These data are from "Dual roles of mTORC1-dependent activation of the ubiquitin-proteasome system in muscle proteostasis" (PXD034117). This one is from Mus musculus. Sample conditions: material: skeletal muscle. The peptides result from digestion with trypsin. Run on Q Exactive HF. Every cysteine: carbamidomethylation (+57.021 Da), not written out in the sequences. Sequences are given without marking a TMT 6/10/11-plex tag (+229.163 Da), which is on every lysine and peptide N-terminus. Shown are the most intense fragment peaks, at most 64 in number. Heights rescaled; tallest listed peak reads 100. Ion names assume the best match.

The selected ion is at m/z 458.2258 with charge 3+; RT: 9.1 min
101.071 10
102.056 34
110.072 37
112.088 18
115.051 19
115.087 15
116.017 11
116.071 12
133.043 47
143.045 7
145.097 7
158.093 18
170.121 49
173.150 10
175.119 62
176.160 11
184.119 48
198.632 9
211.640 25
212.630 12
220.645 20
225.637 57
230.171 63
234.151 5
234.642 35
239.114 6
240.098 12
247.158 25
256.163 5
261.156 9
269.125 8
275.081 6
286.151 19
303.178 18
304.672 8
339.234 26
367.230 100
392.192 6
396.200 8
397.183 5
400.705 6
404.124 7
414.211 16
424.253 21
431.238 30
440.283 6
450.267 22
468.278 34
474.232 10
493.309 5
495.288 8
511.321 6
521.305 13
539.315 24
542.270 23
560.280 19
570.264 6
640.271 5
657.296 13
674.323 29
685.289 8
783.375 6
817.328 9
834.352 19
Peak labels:
y1: 175.119
y2: 303.178
y3: 431.238
y4: 560.280
y5: 674.323
y6: 834.352
b1: 367.230
b1++: 184.119
b2: 468.278
b2++: 234.642
b3: 539.315
y1-NH3: 158.093
y2-NH3: 286.151
y3-NH3: 414.211
y4-H2O: 542.270
y5-NH3: 657.296
y6-NH3: 817.328
b2-H2O: 450.267
b2-H2O++: 225.637
b3-H2O: 521.305
b3-H2O++: 261.156
a1: 339.234
a2: 440.283
a3: 511.321
int(CN): 275.081
int(CNE): 404.124
imm(Q): 101.071
imm(E): 102.056
imm(H): 110.072
imm(R-NH3): 112.088
imm(C(cam)): 133.043
cleaved tag: 230.171
Rank 1: HTACNEQQR (almost certain)
PTMs: only the fixed ones | Formula: C51[13C]4H90N19[15N]O19S | Intensity explained: 70% | From protein: E3 ubiquitin-protein ligase UBR4 (Ubr4, A2AN08) | Taxon: Mus musculus | Measured neutral mass: 1371.656 Da | Order not shown by the fragments: none